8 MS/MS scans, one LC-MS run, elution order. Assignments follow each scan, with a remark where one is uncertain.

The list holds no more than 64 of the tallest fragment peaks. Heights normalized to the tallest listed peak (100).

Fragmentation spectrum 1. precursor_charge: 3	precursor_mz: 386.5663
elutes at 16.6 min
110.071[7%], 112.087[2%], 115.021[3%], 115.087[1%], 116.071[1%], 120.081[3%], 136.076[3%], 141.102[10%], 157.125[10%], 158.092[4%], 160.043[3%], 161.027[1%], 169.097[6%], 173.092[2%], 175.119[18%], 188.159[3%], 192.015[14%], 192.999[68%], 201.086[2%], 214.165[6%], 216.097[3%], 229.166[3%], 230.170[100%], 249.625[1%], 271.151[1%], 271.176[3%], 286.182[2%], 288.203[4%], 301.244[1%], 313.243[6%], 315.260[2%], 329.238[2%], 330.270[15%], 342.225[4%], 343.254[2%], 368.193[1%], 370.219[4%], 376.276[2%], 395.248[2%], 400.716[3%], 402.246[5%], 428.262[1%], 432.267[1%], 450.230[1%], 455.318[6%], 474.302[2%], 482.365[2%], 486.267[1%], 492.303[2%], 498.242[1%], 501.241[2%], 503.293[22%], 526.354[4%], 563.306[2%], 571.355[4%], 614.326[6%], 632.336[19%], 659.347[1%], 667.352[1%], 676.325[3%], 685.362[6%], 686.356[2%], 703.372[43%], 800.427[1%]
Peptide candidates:
  K[+229.1629]PAETNLR | 99%
Formula: C47[13C]4H89N14[15N]O15 | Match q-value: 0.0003
Interpreted peaks:
110.071[7%] = none, 112.087[2%] = immonium R-NH3, 115.021[3%] = none, 115.087[1%] = none, 116.071[1%] = none, 120.081[3%] = none, 136.076[3%] = none, 141.102[10%] = none, 157.125[10%] = none, 158.092[4%] = y_1-NH3, 160.043[3%] = none, 161.027[1%] = none, 169.097[6%] = none, 173.092[2%] = none, 175.119[18%] = y_1, 188.159[3%] = none, 192.015[14%] = none, 192.999[68%] = none, 201.086[2%] = none, 214.165[6%] = none, 216.097[3%] = none, 229.166[3%] = none, 230.170[100%] = tag ion, 249.625[1%] = none, 271.151[1%] = none, 271.176[3%] = y_2-NH3, 286.182[2%] = none, 288.203[4%] = y_2, 301.244[1%] = none, 313.243[6%] = none, 315.260[2%] = none, 329.238[2%] = none, 330.270[15%] = a_1, 342.225[4%] = none, 343.254[2%] = none, 368.193[1%] = none, 370.219[4%] = none, 376.276[2%] = none, 395.248[2%] = none, 400.716[3%] = y_7 2+, 402.246[5%] = y_3, 428.262[1%] = none, 432.267[1%] = none, 450.230[1%] = none, 455.318[6%] = b_2, 474.302[2%] = none, 482.365[2%] = none, 486.267[1%] = y_4-NH3, 492.303[2%] = none, 498.242[1%] = none, 501.241[2%] = none, 503.293[22%] = y_4, 526.354[4%] = b_3, 563.306[2%] = none, 571.355[4%] = none, 614.326[6%] = y_5-H2O, 632.336[19%] = y_5, 659.347[1%] = none, 667.352[1%] = none, 676.325[3%] = none, 685.362[6%] = y_6-H2O, 686.356[2%] = none, 703.372[43%] = y_6, 800.427[1%] = y_7

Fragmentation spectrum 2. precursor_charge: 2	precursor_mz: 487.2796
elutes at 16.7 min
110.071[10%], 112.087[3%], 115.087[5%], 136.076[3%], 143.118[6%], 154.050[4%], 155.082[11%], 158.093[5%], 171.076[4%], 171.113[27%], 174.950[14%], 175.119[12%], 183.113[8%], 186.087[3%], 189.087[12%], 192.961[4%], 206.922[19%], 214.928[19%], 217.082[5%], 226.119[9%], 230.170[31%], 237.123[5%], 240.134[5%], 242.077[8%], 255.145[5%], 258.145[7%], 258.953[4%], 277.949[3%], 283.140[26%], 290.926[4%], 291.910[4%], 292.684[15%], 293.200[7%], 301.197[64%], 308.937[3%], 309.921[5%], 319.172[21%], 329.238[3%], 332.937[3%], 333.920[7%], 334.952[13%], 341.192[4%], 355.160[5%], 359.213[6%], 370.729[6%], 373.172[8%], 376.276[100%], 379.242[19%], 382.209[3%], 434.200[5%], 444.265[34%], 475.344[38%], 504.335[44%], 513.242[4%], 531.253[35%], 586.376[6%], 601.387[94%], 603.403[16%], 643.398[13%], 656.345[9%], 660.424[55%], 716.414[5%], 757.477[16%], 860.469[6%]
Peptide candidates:
  LGSDPQK[+229.1629] | 99%
Formula: C39[13C]4H73N10[15N]O14 | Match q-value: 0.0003
Interpreted peaks:
110.071[10%] = none, 112.087[3%] = none, 115.087[5%] = none, 136.076[3%] = none, 143.118[6%] = a_2, 154.050[4%] = none, 155.082[11%] = none, 158.093[5%] = none, 171.076[4%] = none, 171.113[27%] = b_2, 174.950[14%] = none, 175.119[12%] = none, 183.113[8%] = none, 186.087[3%] = none, 189.087[12%] = none, 192.961[4%] = none, 206.922[19%] = none, 214.928[19%] = none, 217.082[5%] = none, 226.119[9%] = none, 230.170[31%] = tag ion, 237.123[5%] = none, 240.134[5%] = b_3-H2O, 242.077[8%] = none, 255.145[5%] = none, 258.145[7%] = b_3, 258.953[4%] = none, 277.949[3%] = none, 283.140[26%] = none, 290.926[4%] = none, 291.910[4%] = none, 292.684[15%] = none, 293.200[7%] = none, 301.197[64%] = none, 308.937[3%] = none, 309.921[5%] = none, 319.172[21%] = none, 329.238[3%] = none, 332.937[3%] = none, 333.920[7%] = none, 334.952[13%] = none, 341.192[4%] = none, 355.160[5%] = b_4-H2O, 359.213[6%] = none, 370.729[6%] = none, 373.172[8%] = b_4, 376.276[100%] = y_1, 379.242[19%] = none, 382.209[3%] = none, 434.200[5%] = none, 444.265[34%] = none, 475.344[38%] = none, 504.335[44%] = y_2, 513.242[4%] = none, 531.253[35%] = none, 586.376[6%] = none, 601.387[94%] = y_3, 603.403[16%] = none, 643.398[13%] = none, 656.345[9%] = none, 660.424[55%] = none, 716.414[5%] = y_4, 757.477[16%] = none, 860.469[6%] = y_6

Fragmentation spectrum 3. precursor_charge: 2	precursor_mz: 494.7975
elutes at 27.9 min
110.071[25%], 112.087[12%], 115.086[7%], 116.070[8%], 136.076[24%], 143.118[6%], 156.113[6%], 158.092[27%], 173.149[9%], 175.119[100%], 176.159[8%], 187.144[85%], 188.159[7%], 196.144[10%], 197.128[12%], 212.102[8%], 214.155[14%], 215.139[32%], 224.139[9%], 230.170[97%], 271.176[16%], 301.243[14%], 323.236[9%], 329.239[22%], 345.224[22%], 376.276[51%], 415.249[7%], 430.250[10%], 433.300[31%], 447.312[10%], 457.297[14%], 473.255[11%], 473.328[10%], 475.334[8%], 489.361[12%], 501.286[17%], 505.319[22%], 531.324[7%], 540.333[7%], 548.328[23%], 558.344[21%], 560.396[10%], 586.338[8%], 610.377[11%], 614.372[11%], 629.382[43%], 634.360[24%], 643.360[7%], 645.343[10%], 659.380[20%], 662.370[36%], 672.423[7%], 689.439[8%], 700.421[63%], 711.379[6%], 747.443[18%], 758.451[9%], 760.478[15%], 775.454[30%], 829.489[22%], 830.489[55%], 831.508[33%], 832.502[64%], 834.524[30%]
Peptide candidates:
  IAGLEEK[+229.1629] | 65%
  something else | 35%
Interpreted peaks:
110.071[25%] = none, 112.087[12%] = none, 115.086[7%] = none, 116.070[8%] = none, 136.076[24%] = none, 143.118[6%] = none, 156.113[6%] = none, 158.092[27%] = none, 173.149[9%] = none, 175.119[100%] = none, 176.159[8%] = none, 187.144[85%] = none, 188.159[7%] = none, 196.144[10%] = none, 197.128[12%] = none, 212.102[8%] = none, 214.155[14%] = a_3, 215.139[32%] = none, 224.139[9%] = b_3-H2O, 230.170[97%] = tag ion, 271.176[16%] = none, 301.243[14%] = none, 323.236[9%] = none, 329.239[22%] = none, 345.224[22%] = none, 376.276[51%] = y_1, 415.249[7%] = none, 430.250[10%] = none, 433.300[31%] = none, 447.312[10%] = none, 457.297[14%] = none, 473.255[11%] = none, 473.328[10%] = none, 475.334[8%] = none, 489.361[12%] = none, 501.286[17%] = none, 505.319[22%] = y_2, 531.324[7%] = none, 540.333[7%] = none, 548.328[23%] = none, 558.344[21%] = none, 560.396[10%] = none, 586.338[8%] = none, 610.377[11%] = none, 614.372[11%] = none, 629.382[43%] = none, 634.360[24%] = y_3, 643.360[7%] = none, 645.343[10%] = none, 659.380[20%] = none, 662.370[36%] = none, 672.423[7%] = none, 689.439[8%] = none, 700.421[63%] = none, 711.379[6%] = none, 747.443[18%] = y_4, 758.451[9%] = none, 760.478[15%] = none, 775.454[30%] = none, 829.489[22%] = none, 830.489[55%] = none, 831.508[33%] = none, 832.502[64%] = none, 834.524[30%] = none

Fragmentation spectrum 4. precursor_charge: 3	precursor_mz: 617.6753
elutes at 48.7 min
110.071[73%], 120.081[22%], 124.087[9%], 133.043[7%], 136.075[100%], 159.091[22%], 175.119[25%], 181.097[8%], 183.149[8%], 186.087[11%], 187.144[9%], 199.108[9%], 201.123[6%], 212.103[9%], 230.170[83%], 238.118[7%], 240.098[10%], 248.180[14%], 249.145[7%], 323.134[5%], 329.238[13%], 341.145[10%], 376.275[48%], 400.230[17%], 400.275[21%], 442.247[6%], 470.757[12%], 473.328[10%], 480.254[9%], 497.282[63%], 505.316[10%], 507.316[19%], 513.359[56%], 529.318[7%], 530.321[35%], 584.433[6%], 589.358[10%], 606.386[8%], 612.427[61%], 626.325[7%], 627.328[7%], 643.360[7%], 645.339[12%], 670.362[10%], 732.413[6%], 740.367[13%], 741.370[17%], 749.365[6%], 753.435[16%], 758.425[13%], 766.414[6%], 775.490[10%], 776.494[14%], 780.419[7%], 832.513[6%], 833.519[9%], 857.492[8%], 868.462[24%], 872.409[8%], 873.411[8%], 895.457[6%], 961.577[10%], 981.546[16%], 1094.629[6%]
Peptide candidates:
  DGDK[+229.1629]LVVEC[+57.0215]VMK[+229.1629] | 90%
Formula: C74[13C]8H141N17[15N]2O24S2 | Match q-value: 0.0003
Interpreted peaks:
110.071[73%] = none, 120.081[22%] = none, 124.087[9%] = none, 133.043[7%] = immonium C(cam), 136.075[100%] = none, 159.091[22%] = none, 175.119[25%] = none, 181.097[8%] = none, 183.149[8%] = none, 186.087[11%] = none, 187.144[9%] = none, 199.108[9%] = none, 201.123[6%] = none, 212.103[9%] = none, 230.170[83%] = tag ion, 238.118[7%] = none, 240.098[10%] = none, 248.180[14%] = none, 249.145[7%] = none, 323.134[5%] = none, 329.238[13%] = none, 341.145[10%] = none, 376.275[48%] = y_1, 400.230[17%] = none, 400.275[21%] = none, 442.247[6%] = none, 470.757[12%] = none, 473.328[10%] = none, 480.254[9%] = none, 497.282[63%] = none, 505.316[10%] = none, 507.316[19%] = y_2, 513.359[56%] = none, 529.318[7%] = none, 530.321[35%] = none, 584.433[6%] = none, 589.358[10%] = y_3-NH3, 606.386[8%] = y_3, 612.427[61%] = none, 626.325[7%] = none, 627.328[7%] = b_4-H2O, 643.360[7%] = none, 645.339[12%] = b_4, 670.362[10%] = none, 732.413[6%] = none, 740.367[13%] = none, 741.370[17%] = none, 749.365[6%] = none, 753.435[16%] = none, 758.425[13%] = b_5, 766.414[6%] = y_4, 775.490[10%] = none, 776.494[14%] = none, 780.419[7%] = none, 832.513[6%] = none, 833.519[9%] = none, 857.492[8%] = b_6, 868.462[24%] = none, 872.409[8%] = none, 873.411[8%] = none, 895.457[6%] = y_5, 961.577[10%] = none, 981.546[16%] = none, 1094.629[6%] = none

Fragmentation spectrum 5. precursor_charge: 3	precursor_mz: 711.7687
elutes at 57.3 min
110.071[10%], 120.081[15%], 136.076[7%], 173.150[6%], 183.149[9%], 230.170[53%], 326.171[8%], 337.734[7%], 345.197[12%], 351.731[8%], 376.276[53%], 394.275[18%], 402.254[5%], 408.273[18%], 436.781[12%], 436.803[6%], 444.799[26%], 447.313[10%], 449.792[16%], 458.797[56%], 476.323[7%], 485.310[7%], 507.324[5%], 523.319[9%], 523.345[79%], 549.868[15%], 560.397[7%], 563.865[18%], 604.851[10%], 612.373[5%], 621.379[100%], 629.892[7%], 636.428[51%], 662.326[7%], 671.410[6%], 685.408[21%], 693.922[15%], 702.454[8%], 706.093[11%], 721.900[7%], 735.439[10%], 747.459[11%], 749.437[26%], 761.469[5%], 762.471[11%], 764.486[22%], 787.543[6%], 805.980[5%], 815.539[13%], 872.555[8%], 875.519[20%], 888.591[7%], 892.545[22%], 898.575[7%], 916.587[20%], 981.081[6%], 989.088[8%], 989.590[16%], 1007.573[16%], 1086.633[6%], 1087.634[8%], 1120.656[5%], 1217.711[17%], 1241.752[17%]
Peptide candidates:
  [+229.1629]-N[+0.9840]K[+229.1629]LTPLDQQLFK[+229.1629] | 99%
Formula: C90[13C]12H168N19[15N]3O26 | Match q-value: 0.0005
Interpreted peaks:
110.071[10%] = none, 120.081[15%] = immonium F, 136.076[7%] = none, 173.150[6%] = none, 183.149[9%] = none, 230.170[53%] = tag ion, 326.171[8%] = internal PLD, 337.734[7%] = none, 345.197[12%] = b_1, 351.731[8%] = b_2 2+, 376.276[53%] = y_1, 394.275[18%] = none, 402.254[5%] = none, 408.273[18%] = b_3 2+, 436.781[12%] = none, 436.803[6%] = none, 444.799[26%] = none, 447.313[10%] = none, 449.792[16%] = b_4-H2O 2+, 458.797[56%] = b_4 2+, 476.323[7%] = none, 485.310[7%] = none, 507.324[5%] = b_5 2+, 523.319[9%] = none, 523.345[79%] = y_2, 549.868[15%] = none, 560.397[7%] = none, 563.865[18%] = b_6 2+, 604.851[10%] = none, 612.373[5%] = b_7-H2O 2+, 621.379[100%] = b_7 2+, 629.892[7%] = none, 636.428[51%] = y_3, 662.326[7%] = none, 671.410[6%] = none, 685.408[21%] = b_8 2+, 693.922[15%] = none, 702.454[8%] = b_2, 706.093[11%] = parent-NH3 3+, 721.900[7%] = none, 735.439[10%] = none, 747.459[11%] = y_4-NH3, 749.437[26%] = b_9 2+, 761.469[5%] = none, 762.471[11%] = none, 764.486[22%] = y_4, 787.543[6%] = a_3, 805.980[5%] = b_10 2+, 815.539[13%] = b_3, 872.555[8%] = none, 875.519[20%] = y_5-NH3, 888.591[7%] = a_4, 892.545[22%] = y_5, 898.575[7%] = b_4-H2O, 916.587[20%] = b_4, 981.081[6%] = none, 989.088[8%] = none, 989.590[16%] = none, 1007.573[16%] = y_6, 1086.633[6%] = none, 1087.634[8%] = none, 1120.656[5%] = y_7, 1217.711[17%] = y_8, 1241.752[17%] = b_7

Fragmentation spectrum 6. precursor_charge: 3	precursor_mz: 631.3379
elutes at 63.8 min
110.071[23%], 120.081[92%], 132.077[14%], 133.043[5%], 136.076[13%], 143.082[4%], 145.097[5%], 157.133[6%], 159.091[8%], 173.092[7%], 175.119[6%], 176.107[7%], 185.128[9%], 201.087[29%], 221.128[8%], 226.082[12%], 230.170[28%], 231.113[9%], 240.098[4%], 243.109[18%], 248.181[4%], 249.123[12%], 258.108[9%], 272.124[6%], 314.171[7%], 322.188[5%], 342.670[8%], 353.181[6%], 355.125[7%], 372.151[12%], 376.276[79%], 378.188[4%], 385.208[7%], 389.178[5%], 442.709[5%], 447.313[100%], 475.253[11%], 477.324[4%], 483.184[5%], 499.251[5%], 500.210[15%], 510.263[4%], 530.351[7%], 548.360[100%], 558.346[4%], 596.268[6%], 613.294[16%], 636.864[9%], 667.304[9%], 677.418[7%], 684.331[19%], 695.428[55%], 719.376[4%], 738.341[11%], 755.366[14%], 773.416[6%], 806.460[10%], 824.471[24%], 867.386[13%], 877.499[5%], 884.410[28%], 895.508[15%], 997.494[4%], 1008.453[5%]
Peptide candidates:
  NQEQLAAELAEFTAK[+229.1629] | 99%
Formula: C80[13C]4H135N20[15N]O28 | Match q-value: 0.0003
Interpreted peaks:
110.071[23%] = none, 120.081[92%] = immonium F, 132.077[14%] = none, 133.043[5%] = none, 136.076[13%] = none, 143.082[4%] = internal AA, 145.097[5%] = internal TA-CO, 157.133[6%] = internal LA-CO, 159.091[8%] = none, 173.092[7%] = internal TA, 175.119[6%] = none, 176.107[7%] = none, 185.128[9%] = internal LA, 201.087[29%] = internal AE, 221.128[8%] = internal FT-CO, 226.082[12%] = b_2-NH3, 230.170[28%] = tag ion, 231.113[9%] = internal FT-H2O, 240.098[4%] = internal QE-H2O, 243.109[18%] = b_2, 248.181[4%] = none, 249.123[12%] = internal FT, 258.108[9%] = internal QE, 272.124[6%] = internal AAE, 314.171[7%] = internal AEL, 322.188[5%] = none, 342.670[8%] = none, 353.181[6%] = none, 355.125[7%] = b_3-NH3, 372.151[12%] = b_3, 376.276[79%] = y_1, 378.188[4%] = none, 385.208[7%] = internal LAAE, 389.178[5%] = none, 442.709[5%] = none, 447.313[100%] = y_2, 475.253[11%] = none, 477.324[4%] = none, 483.184[5%] = b_4-NH3, 499.251[5%] = internal QEQL, 500.210[15%] = b_4, 510.263[4%] = none, 530.351[7%] = y_3-H2O, 548.360[100%] = y_3, 558.346[4%] = none, 596.268[6%] = b_5-NH3, 613.294[16%] = b_5, 636.864[9%] = none, 667.304[9%] = b_6-NH3, 677.418[7%] = y_4-H2O, 684.331[19%] = b_6, 695.428[55%] = y_4, 719.376[4%] = none, 738.341[11%] = b_7-NH3, 755.366[14%] = b_7, 773.416[6%] = none, 806.460[10%] = y_5-H2O, 824.471[24%] = y_5, 867.386[13%] = b_8-NH3, 877.499[5%] = y_6-H2O, 884.410[28%] = b_8, 895.508[15%] = y_6, 997.494[4%] = b_9, 1008.453[5%] = none

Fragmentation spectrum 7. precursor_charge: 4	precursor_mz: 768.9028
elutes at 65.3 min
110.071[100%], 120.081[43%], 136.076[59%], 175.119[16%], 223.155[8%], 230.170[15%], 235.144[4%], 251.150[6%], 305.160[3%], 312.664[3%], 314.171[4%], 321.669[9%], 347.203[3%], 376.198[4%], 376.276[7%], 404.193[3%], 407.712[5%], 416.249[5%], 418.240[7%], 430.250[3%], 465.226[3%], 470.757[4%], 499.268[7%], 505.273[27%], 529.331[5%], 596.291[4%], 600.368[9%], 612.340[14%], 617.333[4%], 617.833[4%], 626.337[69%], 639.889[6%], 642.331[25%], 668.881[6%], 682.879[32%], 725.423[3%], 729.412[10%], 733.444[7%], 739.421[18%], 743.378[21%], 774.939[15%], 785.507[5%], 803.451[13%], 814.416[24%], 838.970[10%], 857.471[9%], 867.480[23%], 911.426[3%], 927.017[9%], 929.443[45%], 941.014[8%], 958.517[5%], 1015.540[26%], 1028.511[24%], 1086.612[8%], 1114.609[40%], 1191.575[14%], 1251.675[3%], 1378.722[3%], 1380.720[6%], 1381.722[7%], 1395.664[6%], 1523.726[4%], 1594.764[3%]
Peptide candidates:
  [+229.1629]-WLAEQTGVHIIAGAGFYVDATHSAATR at M+1 | 99%
Formula: C136[13C]4H212N37[15N]O40 | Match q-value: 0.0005
Interpreted peaks:
110.071[100%] = immonium H, 120.081[43%] = immonium F, 136.076[59%] = immonium Y, 175.119[16%] = y_1, 223.155[8%] = internal HI-CO, 230.170[15%] = tag ion, 235.144[4%] = none, 251.150[6%] = internal HI, 305.160[3%] = none, 312.664[3%] = y_6-H2O 2+, 314.171[4%] = internal LAE, 321.669[9%] = y_6 2+, 347.203[3%] = y_3, 376.198[4%] = none, 376.276[7%] = none, 404.193[3%] = none, 407.712[5%] = y_8 2+, 416.249[5%] = b_1, 418.240[7%] = y_4, 430.250[3%] = none, 465.226[3%] = y_9 2+, 470.757[4%] = none, 499.268[7%] = none, 505.273[27%] = y_5, 529.331[5%] = b_2, 596.291[4%] = y_11 2+, 600.368[9%] = b_3, 612.340[14%] = none, 617.333[4%] = b_9-H2O 2+, 617.833[4%] = b_9-H2O 2+ M+1, 626.337[69%] = b_9 2+, 639.889[6%] = none, 642.331[25%] = y_6, 668.881[6%] = none, 682.879[32%] = b_10 2+, 725.423[3%] = none, 729.412[10%] = b_4, 733.444[7%] = none, 739.421[18%] = b_11 2+, 743.378[21%] = y_7, 774.939[15%] = b_12 2+, 785.507[5%] = none, 803.451[13%] = b_13 2+, 814.416[24%] = y_8, 838.970[10%] = b_14 2+, 857.471[9%] = b_5, 867.480[23%] = b_15 2+, 911.426[3%] = y_9-H2O, 927.017[9%] = none, 929.443[45%] = y_9, 941.014[8%] = b_16 2+, 958.517[5%] = b_6, 1015.540[26%] = b_7, 1028.511[24%] = y_10, 1086.612[8%] = a_8, 1114.609[40%] = b_8, 1191.575[14%] = y_11, 1251.675[3%] = b_9, 1378.722[3%] = none, 1380.720[6%] = none, 1381.722[7%] = none, 1395.664[6%] = y_13, 1523.726[4%] = y_15, 1594.764[3%] = y_16

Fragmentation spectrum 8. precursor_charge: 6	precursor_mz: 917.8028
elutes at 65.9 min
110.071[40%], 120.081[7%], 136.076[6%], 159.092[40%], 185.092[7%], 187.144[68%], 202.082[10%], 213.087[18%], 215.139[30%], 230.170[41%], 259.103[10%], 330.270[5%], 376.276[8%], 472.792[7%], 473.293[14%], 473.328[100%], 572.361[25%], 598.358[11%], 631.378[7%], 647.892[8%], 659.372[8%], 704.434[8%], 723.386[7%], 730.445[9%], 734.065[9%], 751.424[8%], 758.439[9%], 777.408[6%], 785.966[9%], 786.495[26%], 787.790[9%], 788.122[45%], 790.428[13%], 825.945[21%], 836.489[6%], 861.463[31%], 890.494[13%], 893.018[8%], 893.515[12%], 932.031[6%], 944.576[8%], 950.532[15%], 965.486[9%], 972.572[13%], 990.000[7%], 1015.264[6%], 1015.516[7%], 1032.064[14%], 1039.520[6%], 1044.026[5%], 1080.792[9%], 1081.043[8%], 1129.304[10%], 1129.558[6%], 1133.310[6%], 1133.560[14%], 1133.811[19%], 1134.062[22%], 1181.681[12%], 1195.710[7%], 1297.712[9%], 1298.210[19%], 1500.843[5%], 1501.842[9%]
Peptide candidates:
  TLVDK[+229.1629]WPDFNTVVIRPQEEDMTDDLDHYNNTYLVYSK[+229.1629]DPK[+229.1629] | 90%
Formula: C239[13C]12H381N56[15N]3O77S | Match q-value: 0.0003
Interpreted peaks:
110.071[40%] = immonium H, 120.081[7%] = immonium F, 136.076[6%] = immonium Y, 159.092[40%] = immonium W, 185.092[7%] = internal PD-CO, 187.144[68%] = a_2, 202.082[10%] = none, 213.087[18%] = internal PD, 215.139[30%] = b_2, 230.170[41%] = tag ion, 259.103[10%] = none, 330.270[5%] = none, 376.276[8%] = y_1, 472.792[7%] = none, 473.293[14%] = internal DK[+229.1629], 473.328[100%] = y_2, 572.361[25%] = internal VDK[+229.1629], 598.358[11%] = y_6 2+, 631.378[7%] = none, 647.892[8%] = y_7 2+, 659.372[8%] = internal DK[+229.1629]W, 704.434[8%] = y_8 2+, 723.386[7%] = b_10 2+, 730.445[9%] = none, 734.065[9%] = y_14 3+, 751.424[8%] = none, 758.439[9%] = internal VDK[+229.1629]W, 777.408[6%] = none, 785.966[9%] = y_9 2+, 786.495[26%] = b_5, 787.790[9%] = none, 788.122[45%] = none, 790.428[13%] = none, 825.945[21%] = none, 836.489[6%] = y_10 2+, 861.463[31%] = none, 890.494[13%] = none, 893.018[8%] = none, 893.515[12%] = y_11 2+, 932.031[6%] = none, 944.576[8%] = a_6, 950.532[15%] = y_12 2+, 965.486[9%] = none, 972.572[13%] = b_6, 990.000[7%] = none, 1015.264[6%] = none, 1015.516[7%] = none, 1032.064[14%] = y_13 2+, 1039.520[6%] = none, 1044.026[5%] = none, 1080.792[9%] = none, 1081.043[8%] = none, 1129.304[10%] = none, 1129.558[6%] = none, 1133.310[6%] = none, 1133.560[14%] = none, 1133.811[19%] = none, 1134.062[22%] = none, 1181.681[12%] = none, 1195.710[7%] = y_6, 1297.712[9%] = none, 1298.210[19%] = none, 1500.843[5%] = none, 1501.842[9%] = none

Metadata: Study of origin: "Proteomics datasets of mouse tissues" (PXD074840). Biological source: Mus musculus. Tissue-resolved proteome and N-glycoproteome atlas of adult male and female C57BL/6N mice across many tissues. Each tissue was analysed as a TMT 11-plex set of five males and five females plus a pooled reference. Sample details: strain: C57BL/6N; sex: male and female mixed in TMT set. Proteolytic enzyme: trypsin. Acquisition details: instrument Orbitrap Exploris 240, fragmentation HCD.